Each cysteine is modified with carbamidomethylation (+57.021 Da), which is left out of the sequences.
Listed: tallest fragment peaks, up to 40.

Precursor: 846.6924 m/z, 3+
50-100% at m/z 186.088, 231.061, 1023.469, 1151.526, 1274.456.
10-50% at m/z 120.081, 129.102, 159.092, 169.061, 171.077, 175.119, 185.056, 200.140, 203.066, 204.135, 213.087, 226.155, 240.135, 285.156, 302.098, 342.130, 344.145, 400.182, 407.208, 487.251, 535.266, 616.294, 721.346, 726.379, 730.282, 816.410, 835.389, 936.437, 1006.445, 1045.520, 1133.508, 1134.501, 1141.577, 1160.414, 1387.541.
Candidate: DDANESDHFENIQSTNWQTMR (confidence 99%)
Formula: C104H152N32O41S
Precursor error: +1.6 ppm
Protein match: Glutamate--cysteine ligase catalytic subunit (GCLC, P48506)
Position in protein: 390-410
Organism: Homo sapiens
Ion assignments:
y8: 1023.469
b11: 1274.456
y9: 1151.526
b2: 231.061
internal AN: 186.088
y5: 721.346
y7: 936.437
y6: 835.389
y4: 535.266
b10: 1160.414
y1: 175.119
y9-NH3: 1134.501
y3: 407.208
a2: 203.066
b12: 1387.541
b3: 302.098
y9-H2O: 1133.508
immonium W: 159.092
immonium F: 120.081
y8-NH3: 1006.445

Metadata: The sample material stems from Homo sapiens. Sample details: clinical group: histologically normal; time: adult; material: gallbladder; extract: basic reversed-phase peptide fractionation; method: basic reversed-phase fractionation, LTQ Orbitrap Elite; fraction: 04. Tandem mass spectra were obtained by HCD.